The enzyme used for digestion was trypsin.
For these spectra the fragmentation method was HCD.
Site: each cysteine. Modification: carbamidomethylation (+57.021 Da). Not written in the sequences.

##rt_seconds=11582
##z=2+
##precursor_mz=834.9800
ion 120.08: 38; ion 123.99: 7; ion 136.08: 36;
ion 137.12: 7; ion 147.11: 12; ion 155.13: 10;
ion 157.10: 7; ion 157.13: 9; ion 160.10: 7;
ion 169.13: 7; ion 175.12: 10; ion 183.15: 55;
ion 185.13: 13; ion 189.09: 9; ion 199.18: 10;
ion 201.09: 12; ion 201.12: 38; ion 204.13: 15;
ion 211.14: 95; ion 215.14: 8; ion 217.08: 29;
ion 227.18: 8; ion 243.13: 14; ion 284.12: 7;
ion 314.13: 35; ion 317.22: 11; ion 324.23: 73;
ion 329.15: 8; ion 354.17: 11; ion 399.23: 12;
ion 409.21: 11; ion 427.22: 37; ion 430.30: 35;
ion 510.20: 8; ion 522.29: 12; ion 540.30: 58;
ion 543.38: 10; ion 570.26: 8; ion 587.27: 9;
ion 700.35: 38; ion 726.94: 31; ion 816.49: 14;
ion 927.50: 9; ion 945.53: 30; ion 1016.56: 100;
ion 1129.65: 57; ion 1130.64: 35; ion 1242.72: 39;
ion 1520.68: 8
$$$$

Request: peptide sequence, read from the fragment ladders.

Precursor neutral mass is 1667.945 Da (m/z 834.9800, charge state 2+).

Starting from water plus a proton (19.018), the y series reads from the C-terminus:
y1 147.11: +128.09 = K
y2 204.13: +57.02 = G
y3 317.22: +113.09 = L/I
y4 430.30: +113.08 = L/I
y5 543.38: +113.08 = L/I
y(n) 816.49: +273.11 = maybe C(+57.02) + L/I, or S + W; order not shown
y(n) 945.53: +129.04 = E
y(n) 1016.56: +71.03 = A
y(n) 1129.65: +113.09 = L/I
y(n) 1242.72: +113.07 = L/I
What remains between the final y ion and the whole peptide (MH+)? 426.23 = unidentified residues

b fragments, read from the N-terminus, starting with one proton (1.007):
b2 217.08: +216.07 = maybe D + T, or E + S; order not shown
b3 314.13: +97.05 = P
b4 427.22: +113.09 = L/I
b5 540.30: +113.08 = L/I

Result: [216.07 Da]PLLLAE[273.11 Da]LLLGK, incomplete where a mass is shown. Leu and Ile weigh the same, so both are written L.

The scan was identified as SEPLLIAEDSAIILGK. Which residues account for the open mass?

The gap of 216.07 is SE, calculated 216.075.
The gap of 273.11 is DSA, calculated 273.096.
The whole peptide comes to 1667.935 Da, against 1667.945 measured.

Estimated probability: 0.99
Fragment matches: 147.11: y1, 157.13: int(IA-28), 183.15: int(PL-28), 185.13: int(IA), 189.09: a2, 199.18: int(LL-28), 201.09: int(AE), 204.13: y2, 211.14: int(PL), 217.08: b2, 227.18: int(LL), 314.13: b3, 317.22: y3, 324.23: int(PLL), 399.23: a4, 409.21: b4-18, 427.22: b4, 430.30: y4, 522.29: b5-18, 540.30: b5, 543.38: y5, 726.94: y14^2, 816.49: y8, 945.53: y9, 1016.56: y10, 1129.65: y11, 1242.72: y12